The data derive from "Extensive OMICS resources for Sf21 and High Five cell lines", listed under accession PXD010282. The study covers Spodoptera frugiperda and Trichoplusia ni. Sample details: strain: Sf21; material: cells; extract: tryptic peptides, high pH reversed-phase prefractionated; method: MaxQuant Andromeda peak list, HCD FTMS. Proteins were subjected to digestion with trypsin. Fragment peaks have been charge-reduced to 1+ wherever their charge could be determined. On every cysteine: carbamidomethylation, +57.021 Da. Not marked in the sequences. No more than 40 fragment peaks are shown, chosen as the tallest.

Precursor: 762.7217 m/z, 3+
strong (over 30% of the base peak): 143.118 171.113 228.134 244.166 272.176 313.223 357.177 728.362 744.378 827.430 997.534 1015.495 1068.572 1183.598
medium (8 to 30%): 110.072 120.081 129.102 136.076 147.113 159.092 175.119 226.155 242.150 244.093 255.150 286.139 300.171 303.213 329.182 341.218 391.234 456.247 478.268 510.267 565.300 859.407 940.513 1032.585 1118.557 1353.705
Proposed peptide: WLVTNLTEGSAVGVDPHTFSR
Est. probability: 0.90
Alternative assignments: none in contention
PTMs: none; Elemental formula: C102H156N28O32; Share of listed intensity explained: 33%; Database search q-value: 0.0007; Neutral mass: 2285.143 Da; Residues the ladder does not order: W1-L2, V3-V12, G13-V14, P16-H17, T18-S20
Annotated peaks:
m/z 175.119: y1
m/z 510.267: y4
m/z 744.378: y6
m/z 859.407: y7
m/z 1015.495: y9
m/z 300.171: b2
m/z 272.176: a2
m/z 228.134: int AVG
m/z 329.182: int TNL
m/z 110.072: immonium H
m/z 120.081: immonium F
m/z 159.092: immonium W